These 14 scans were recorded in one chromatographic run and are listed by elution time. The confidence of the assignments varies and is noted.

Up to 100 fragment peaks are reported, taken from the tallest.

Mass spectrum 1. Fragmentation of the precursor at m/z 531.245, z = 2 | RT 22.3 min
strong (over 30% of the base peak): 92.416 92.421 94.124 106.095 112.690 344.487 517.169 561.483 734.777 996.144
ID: none found

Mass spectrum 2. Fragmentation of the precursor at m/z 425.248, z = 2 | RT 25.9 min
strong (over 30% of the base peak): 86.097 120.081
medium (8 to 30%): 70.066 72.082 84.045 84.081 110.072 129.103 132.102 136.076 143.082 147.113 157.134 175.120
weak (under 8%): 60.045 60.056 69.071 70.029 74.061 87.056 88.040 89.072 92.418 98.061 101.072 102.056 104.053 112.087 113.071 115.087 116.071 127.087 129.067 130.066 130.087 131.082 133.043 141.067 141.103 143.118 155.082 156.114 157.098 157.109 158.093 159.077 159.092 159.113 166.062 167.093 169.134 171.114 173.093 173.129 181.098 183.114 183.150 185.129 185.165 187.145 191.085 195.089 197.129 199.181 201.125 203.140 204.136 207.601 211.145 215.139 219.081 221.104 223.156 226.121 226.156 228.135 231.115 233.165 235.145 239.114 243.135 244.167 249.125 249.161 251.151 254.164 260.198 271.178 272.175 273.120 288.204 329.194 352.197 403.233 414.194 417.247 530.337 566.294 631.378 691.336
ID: unassigned

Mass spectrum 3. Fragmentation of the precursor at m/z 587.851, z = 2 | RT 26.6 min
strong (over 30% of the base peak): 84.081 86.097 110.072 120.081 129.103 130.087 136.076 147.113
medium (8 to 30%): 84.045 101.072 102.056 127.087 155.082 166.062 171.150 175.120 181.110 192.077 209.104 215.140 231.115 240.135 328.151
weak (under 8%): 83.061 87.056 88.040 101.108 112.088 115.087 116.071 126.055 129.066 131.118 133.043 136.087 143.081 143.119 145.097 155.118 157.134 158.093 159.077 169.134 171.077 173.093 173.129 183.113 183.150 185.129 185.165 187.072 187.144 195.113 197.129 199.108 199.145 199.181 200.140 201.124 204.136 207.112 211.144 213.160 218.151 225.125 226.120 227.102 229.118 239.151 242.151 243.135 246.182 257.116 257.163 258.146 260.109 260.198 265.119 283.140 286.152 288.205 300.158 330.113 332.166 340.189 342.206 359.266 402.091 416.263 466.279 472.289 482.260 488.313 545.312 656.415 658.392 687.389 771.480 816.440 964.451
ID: KQM[Oxidation]ALVELVK (confidence 0.99)
Chemical formula: C52H95N13O15S
Bond coverage: 5 of 9
Ion assignments: y1 +K 147.113 | y2 +V 246.182 | y3 +L 359.266 | y4 +E 488.313 | b2 +KQ 257.163 | b6 687.389 | b7 +E 816.440 | y1-H2O 129.103 | y1-NH3 130.087 | b2-H2O 239.151 | b2-NH3 240.135 | b5-NH3^2+ 286.152 | a1 101.108 | int. M[Oxidation]AL 332.166 | int. LVE 342.206 | imm(E-H2O) 84.045 | imm(K-NH3) 84.081 | imm(L/I) 86.097 | imm(Q) 101.072 | imm(E) 102.056

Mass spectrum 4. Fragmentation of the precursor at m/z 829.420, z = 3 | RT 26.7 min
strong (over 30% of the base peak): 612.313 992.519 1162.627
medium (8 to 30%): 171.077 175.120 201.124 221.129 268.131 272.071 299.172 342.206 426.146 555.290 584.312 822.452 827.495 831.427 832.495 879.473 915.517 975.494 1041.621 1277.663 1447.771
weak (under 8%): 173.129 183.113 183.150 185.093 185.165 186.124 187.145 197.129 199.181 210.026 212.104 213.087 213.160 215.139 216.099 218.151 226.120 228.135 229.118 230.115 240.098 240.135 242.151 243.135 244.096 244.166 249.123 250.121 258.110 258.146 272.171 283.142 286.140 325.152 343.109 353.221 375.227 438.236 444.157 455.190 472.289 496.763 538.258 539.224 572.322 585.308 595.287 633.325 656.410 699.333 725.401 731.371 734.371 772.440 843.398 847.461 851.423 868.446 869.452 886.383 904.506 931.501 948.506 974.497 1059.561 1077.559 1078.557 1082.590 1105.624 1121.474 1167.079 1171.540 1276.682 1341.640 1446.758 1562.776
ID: no reliable match

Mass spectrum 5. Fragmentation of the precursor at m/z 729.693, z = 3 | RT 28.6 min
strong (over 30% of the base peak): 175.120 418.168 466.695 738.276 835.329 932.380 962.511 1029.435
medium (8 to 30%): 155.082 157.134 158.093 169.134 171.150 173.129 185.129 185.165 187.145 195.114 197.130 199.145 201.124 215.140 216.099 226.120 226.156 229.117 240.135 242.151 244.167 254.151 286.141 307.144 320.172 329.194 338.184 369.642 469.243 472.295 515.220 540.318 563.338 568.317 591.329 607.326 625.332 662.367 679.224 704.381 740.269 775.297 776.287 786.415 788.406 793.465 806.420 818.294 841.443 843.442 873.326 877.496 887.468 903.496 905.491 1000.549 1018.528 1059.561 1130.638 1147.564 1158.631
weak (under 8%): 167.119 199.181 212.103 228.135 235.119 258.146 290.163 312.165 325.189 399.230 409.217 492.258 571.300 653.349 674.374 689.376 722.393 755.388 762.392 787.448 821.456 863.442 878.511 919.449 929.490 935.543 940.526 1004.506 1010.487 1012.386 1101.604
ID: no confident match

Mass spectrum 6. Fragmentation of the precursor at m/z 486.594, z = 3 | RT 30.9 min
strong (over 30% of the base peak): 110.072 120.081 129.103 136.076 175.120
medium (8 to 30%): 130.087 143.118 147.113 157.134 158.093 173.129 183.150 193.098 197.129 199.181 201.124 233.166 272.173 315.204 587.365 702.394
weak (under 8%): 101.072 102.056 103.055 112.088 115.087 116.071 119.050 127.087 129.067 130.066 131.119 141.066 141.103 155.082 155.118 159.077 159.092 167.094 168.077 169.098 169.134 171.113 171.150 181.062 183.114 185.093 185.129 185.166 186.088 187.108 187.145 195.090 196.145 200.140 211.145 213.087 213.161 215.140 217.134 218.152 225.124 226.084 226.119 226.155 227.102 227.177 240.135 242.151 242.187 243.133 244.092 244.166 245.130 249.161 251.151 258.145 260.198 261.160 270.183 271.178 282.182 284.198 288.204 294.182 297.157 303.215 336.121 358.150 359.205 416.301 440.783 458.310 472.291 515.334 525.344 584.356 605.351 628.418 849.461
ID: FLQGYFDGNLKR (confidence 0.99)
Chemical formula: C68H100N18O18
Bond coverage: 7 of 11
Ion assignments: y1 +R 175.120 | y2 +K 303.215 | y3 +L 416.301 | y5 +GN 587.365 | y5^2+ 294.182 | y6 +D 702.394 | y7 +F 849.461 | b2 +FL 261.160 | y1-NH3 158.093 | y3-NH3^2+ 200.140 | a2 233.166 | imm(Q) 101.072 | imm(R-NH3) 112.088 | imm(F) 120.081 | imm(Y) 136.076

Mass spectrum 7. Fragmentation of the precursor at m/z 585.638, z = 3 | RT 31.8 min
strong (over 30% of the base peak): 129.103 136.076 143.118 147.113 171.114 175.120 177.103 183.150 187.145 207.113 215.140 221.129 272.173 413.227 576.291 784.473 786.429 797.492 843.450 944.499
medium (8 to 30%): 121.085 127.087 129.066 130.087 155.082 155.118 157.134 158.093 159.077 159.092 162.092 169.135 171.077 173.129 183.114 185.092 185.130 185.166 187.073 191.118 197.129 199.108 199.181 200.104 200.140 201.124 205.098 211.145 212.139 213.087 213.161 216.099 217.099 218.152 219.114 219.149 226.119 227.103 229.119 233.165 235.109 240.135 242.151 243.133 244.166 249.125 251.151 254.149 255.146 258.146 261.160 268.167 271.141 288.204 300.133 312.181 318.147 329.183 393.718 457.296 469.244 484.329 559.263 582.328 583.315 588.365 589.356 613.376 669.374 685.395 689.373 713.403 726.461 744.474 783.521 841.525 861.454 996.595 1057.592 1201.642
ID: FSTFAGSITGPIYTHR (confidence 0.99)
Chemical formula: C81H119N21O23
Bond coverage: 11 of 15
Ion assignments: y1 +R 175.120 | y2 +H 312.181 | y3 +T 413.227 | y4 +Y 576.291 | y5 +I 689.373 | y6 +P 786.429 | y6^2+ 393.718 | y7 +G 843.450 | y8 +T 944.499 | y9 +I 1057.592 | y11 +GS 1201.642 | b2 +FS 235.109 | y1-NH3 158.093 | y4-NH3 559.263 | b2-H2O 217.099 | b3-H2O 318.147 | int. AGS 216.099 | int. GSI-H2O 240.135 | int. GSI 258.146 | int. GPI 268.167 | int. AGSI 329.183 | imm(Y) 136.076

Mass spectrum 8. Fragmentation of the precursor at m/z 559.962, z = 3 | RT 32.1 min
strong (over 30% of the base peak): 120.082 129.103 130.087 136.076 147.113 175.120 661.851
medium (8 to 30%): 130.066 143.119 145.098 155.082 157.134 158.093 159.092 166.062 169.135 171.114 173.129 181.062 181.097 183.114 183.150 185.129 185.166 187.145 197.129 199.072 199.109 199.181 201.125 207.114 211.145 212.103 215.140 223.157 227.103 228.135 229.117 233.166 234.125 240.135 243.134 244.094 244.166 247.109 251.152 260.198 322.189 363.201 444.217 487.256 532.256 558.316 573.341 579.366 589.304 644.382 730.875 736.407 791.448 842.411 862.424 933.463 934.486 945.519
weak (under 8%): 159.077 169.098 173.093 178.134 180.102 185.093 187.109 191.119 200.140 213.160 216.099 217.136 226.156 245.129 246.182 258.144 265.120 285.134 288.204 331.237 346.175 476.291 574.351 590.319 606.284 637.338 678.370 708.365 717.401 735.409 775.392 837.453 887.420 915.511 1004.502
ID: no reliable match

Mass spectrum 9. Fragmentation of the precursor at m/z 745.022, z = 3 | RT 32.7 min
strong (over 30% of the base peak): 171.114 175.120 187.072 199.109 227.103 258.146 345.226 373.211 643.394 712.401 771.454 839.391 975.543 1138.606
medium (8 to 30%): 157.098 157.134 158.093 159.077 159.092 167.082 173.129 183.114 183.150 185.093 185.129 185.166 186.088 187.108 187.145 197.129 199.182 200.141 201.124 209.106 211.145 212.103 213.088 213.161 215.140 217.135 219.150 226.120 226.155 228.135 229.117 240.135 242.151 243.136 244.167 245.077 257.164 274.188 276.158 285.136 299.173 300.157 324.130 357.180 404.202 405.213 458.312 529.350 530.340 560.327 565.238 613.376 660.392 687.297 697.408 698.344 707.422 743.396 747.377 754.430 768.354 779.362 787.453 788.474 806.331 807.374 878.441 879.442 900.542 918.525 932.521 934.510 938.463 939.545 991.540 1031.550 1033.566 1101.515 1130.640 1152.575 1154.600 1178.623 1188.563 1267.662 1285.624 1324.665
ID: no peptide assigned

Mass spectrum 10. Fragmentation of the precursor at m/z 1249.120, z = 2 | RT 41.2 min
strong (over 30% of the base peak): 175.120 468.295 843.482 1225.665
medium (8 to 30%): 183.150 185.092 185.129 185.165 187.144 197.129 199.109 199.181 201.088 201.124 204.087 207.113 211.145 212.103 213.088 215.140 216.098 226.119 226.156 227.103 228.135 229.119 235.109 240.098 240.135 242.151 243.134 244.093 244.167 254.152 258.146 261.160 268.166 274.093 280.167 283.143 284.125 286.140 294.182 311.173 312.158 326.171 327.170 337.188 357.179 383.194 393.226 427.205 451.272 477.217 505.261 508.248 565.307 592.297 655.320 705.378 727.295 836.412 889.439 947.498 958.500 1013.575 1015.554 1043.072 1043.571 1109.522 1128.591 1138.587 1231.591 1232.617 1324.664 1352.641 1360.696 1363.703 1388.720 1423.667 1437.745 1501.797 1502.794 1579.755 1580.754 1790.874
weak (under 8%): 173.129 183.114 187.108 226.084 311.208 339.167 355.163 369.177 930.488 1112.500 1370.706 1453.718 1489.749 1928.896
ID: LGSFSQSC[Carbamidomethyl]ELYPGLDFVEPPVR (confidence 0.90)
Chemical formula: C113H169N27O35S
Bond coverage: 10 of 21
Ion assignments: y1 +R 175.120 | y4 +PPV 468.295 | y7 +FVE 843.482 | y8 +D 958.500 | y10 +GL 1128.591 | y11 +P 1225.665 | y12 +Y 1388.720 | y13 +L 1501.797 | y15 +C[Carbamidomethyl]E 1790.874 | b3 +LGS 258.146 | y4-NH3 451.272 | y12-H2O 1370.706 | b3-H2O 240.135 | int. PGL 268.166 | int. GLD 286.140 | int. PPV 294.182 | int. VEP 326.171 | int. PGLD 383.194 | y13 isotope 1502.794

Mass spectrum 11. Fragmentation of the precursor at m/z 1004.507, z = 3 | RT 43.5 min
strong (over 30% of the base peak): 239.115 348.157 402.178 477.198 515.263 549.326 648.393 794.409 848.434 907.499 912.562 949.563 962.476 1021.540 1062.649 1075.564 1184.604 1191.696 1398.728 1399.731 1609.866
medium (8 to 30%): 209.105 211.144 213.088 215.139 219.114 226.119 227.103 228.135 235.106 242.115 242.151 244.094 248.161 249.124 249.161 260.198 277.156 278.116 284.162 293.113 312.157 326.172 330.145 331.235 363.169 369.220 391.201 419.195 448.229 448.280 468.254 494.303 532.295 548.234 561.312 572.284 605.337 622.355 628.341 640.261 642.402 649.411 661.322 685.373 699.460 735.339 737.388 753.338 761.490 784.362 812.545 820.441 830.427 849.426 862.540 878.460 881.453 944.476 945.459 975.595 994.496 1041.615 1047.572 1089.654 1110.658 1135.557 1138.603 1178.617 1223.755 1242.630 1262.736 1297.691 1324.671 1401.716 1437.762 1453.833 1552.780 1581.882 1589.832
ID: THYILGYNLPSYEYLYNLGDQYALK (confidence 0.99)
Chemical formula: C143H203N31O41
Bond coverage: 18 of 24
Ion assignments: y2 +LK 260.198 | y3 +A 331.235 | y4 +Y 494.303 | y5 +Q 622.355 | y6 +D 737.388 | y7 +G 794.409 | y8 +L 907.499 | y9 +N 1021.540 | y10 +Y 1184.604 | y11 +L 1297.691 | b2 +TH 239.115 | b3 +Y 402.178 | b4 +I 515.263 | b5 +L 628.341 | b6 +G 685.373 | b7 +Y 848.434 | b8 +N 962.476 | b9 +L 1075.564 | y5-NH3 605.337 | b7-H2O 830.427 | b8-H2O 944.476 | b8-NH3 945.459 | b11-NH3 1242.630 | a7 820.441 | a9 1047.572 | int. PSY-H2O 330.145 | int. PSY 348.157 | int. QYA 363.169 | int. YNL 391.201 | int. PSYE 477.198 | int. PSYEY 640.261

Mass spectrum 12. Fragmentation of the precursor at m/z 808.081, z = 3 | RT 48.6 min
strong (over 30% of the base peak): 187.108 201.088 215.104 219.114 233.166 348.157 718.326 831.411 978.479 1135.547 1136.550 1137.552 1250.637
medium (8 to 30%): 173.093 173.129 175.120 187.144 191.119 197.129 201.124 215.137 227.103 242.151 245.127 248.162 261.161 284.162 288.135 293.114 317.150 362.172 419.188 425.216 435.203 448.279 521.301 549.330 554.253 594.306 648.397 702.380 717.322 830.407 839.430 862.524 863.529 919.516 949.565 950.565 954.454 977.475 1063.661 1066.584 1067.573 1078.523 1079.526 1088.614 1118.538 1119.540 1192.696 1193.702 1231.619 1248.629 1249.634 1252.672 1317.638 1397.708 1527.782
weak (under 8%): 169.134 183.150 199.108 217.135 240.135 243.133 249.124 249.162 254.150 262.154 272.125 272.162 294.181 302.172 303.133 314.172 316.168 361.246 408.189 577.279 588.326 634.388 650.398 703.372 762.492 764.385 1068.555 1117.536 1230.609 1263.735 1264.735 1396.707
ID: GPFPPVWNPISYLDHNNLWR (confidence 0.90)
Chemical formula: C116H160N30O28
Bond coverage: 8 of 19
Ion assignments: y1 +R 175.120 | y4 +NLW 588.326 | y5 +N 702.380 | y6 +H 839.430 | y7 +D 954.454 | y9 +YL 1230.609 | y10 +S 1317.638 | y12 +PI 1527.782 | y12^2+ 764.385 | y9 isotope 1231.619

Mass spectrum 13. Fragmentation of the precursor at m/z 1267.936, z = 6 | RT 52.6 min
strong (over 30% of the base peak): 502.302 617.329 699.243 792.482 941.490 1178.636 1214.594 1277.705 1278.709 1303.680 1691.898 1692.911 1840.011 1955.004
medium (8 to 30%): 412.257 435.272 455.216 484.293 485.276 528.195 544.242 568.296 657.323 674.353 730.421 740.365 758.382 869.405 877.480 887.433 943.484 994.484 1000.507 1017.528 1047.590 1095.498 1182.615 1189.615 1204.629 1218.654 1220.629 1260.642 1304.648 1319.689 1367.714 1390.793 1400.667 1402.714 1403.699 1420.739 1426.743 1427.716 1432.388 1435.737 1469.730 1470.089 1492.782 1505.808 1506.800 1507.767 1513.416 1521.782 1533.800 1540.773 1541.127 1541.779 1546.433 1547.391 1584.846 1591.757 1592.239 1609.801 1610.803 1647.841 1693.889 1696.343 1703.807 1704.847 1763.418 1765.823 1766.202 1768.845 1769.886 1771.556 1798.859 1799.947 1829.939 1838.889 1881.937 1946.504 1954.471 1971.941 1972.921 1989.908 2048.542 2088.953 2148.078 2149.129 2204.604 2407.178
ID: no reliable match

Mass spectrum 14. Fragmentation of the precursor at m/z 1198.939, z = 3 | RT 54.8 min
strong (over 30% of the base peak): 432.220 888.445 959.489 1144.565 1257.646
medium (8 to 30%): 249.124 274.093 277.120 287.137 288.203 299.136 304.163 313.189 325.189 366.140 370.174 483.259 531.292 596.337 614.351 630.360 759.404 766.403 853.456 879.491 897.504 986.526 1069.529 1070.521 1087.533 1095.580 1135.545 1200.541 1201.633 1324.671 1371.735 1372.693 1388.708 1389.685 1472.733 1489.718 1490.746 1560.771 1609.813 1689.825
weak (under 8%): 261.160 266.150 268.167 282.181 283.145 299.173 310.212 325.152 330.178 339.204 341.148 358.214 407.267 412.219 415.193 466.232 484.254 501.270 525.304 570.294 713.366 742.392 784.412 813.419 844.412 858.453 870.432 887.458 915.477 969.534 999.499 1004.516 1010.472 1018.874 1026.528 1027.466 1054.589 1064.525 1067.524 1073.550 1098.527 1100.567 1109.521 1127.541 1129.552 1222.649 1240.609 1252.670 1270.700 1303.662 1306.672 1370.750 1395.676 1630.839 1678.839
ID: ASGATILSTLANLEGEETFEATMLGQAEEVVQER (confidence 0.90)
Chemical formula: C152H248N40O58S
Bond coverage: 18 of 33
Ion assignments: y2 +ER 304.163 | y3 +Q 432.220 | y4 +V 531.292 | y4^2+ 266.150 | y5 +V 630.360 | y6 +E 759.404 | y7 +E 888.445 | y8 +A 959.489 | y9 +Q 1087.533 | y10 +G 1144.565 | y11 +L 1257.646 | y12 +M 1388.708 | y13 +T 1489.718 | y14 +A 1560.771 | y15 +E 1689.825 | y19^2+ 1098.527 | b4 287.137 | b6 +TI 501.270 | b7 +L 614.351 | y3-NH3 415.193 | y7-H2O 870.432 | y9-H2O 1069.529 | y9-NH3 1070.521 | y10-NH3 1127.541 | y11-NH3 1240.609 | y13-NH3 1472.733 | b5-H2O 370.174 | b6-H2O 483.259 | b7-H2O 596.337 | b9-H2O 784.412 | b10-H2O 897.504 | int. TF 249.124 | int. FE 277.120 | int. LAN 299.173

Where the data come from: Organisms in this study: Rattus norvegicus and Cavia porcellus. Whole cochlea protein extraction, SDS-PAGE separation (about 90 µg protein), in-gel trypsin digestion of gel slices; nanoLC (UltiMate 3000) on Q Exactive Orbitrap, data-dependent top-10 MS/MS, label-free. Experimental condition: run type: fraction series; material: cochlea (whole tissue); health: healthy; extract: SDS-PAGE in-gel trypsin digest; fraction: gel slice 4. Protease used: trypsin. Setup: Q Exactive, HCD.